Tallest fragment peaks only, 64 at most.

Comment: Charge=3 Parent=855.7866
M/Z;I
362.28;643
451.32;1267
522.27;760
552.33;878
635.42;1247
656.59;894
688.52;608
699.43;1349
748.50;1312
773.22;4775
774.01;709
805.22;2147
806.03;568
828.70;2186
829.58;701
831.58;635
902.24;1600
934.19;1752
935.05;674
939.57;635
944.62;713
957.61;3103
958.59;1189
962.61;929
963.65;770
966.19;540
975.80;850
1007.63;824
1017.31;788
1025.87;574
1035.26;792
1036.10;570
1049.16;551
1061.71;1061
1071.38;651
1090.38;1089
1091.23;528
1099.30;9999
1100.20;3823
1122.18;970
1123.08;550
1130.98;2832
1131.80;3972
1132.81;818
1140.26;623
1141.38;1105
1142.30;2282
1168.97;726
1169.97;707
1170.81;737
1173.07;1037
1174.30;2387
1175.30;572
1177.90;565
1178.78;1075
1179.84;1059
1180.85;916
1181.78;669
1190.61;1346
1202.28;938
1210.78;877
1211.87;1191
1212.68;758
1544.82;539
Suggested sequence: (+304.21)-GC(+57.02)ILTLVERM(+15.99)DEEFTK(+304.21)
Match confidence: 99%
Monoisotopic mass: 2564.3440 Da | Matched intensity: 31% | Bond coverage: 12 of 15 | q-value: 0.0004 | Neutral mass: 2564.338 Da
What each peak is:
y1 451.32
y2 552.33
y3 699.43
y4 828.70
y5 957.61
y8++ 688.52
y13++ 966.19
b1 362.28
b2 522.27
b3 635.42
b4 748.50
b6 962.61
b7 1061.71
b8 1190.61
b11++ 805.22
b13++ 934.19
b14++ 1007.63
y5-H2O 939.57
b5-H2O 831.58
b6-H2O 944.62
b15-H2O++ 1049.16
y4 isotope 829.58
y5 isotope 958.59

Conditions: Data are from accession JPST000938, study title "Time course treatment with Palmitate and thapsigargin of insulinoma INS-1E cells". Sample species: Rattus rattus. Sample conditions: material: INS-1E insulinoma cells; strain: INS-1E. Protease: trypsin. Fragmentation was carried out by CID, with LTQ Orbitrap Velos as the instrument. Low-resolution MS/MS; allow 0.5 m/z on fragment masses.